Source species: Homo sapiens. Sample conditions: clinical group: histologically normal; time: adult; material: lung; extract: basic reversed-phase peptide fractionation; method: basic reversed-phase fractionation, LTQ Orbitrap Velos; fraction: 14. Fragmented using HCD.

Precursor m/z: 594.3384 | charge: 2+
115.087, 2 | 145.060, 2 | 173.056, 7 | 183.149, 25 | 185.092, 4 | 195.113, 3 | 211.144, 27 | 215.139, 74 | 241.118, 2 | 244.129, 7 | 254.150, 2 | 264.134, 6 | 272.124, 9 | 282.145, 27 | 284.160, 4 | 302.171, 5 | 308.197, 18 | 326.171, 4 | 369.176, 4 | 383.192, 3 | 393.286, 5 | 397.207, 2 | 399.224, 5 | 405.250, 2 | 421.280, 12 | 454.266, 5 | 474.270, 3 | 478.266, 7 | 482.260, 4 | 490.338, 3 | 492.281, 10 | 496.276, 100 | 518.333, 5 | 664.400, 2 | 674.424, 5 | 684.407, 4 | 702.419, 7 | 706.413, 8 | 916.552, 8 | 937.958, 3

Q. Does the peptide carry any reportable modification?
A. None to report.

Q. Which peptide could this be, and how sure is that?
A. DGVPLPLPPSPV
Match confidence: near certain, 99%

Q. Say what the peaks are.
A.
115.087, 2 [?] | 145.060, 2 [a2+] | 173.056, 7 [b2+] | 183.149, 25 [PL-CO internal] | 185.092, 4 [PS internal] | 195.113, 3 [PP internal] | 211.144, 27 [PL internal] | 215.139, 74 [y2+] | 241.118, 2 [?] | 244.129, 7 [a3+] | 254.150, 2 [GVP internal] | 264.134, 6 [PPS-H2O internal] | 272.124, 9 [b3+] | 282.145, 27 [PPS internal] | 284.160, 4 [y3-H2O+] | 302.171, 5 [y3+] | 308.197, 18 [PLP internal] | 326.171, 4 [?] | 369.176, 4 [b4+] | 383.192, 3 [?] | 393.286, 5 [?] | 397.207, 2 [?] | 399.224, 5 [y4+] | 405.250, 2 [PLPP internal] | 421.280, 12 [PLPL internal] | 454.266, 5 [a5+] | 474.270, 3 [?] | 478.266, 7 [y5-H2O+] | 482.260, 4 [b5+] | 490.338, 3 [?] | 492.281, 10 [PLPPS internal] | 496.276, 100 [y5+] | 518.333, 5 [PLPLP internal] | 664.400, 2 [?] | 674.424, 5 [?] | 684.407, 4 [?] | 702.419, 7 [?] | 706.413, 8 [y7+] | 916.552, 8 [y9+] | 937.958, 3 [?]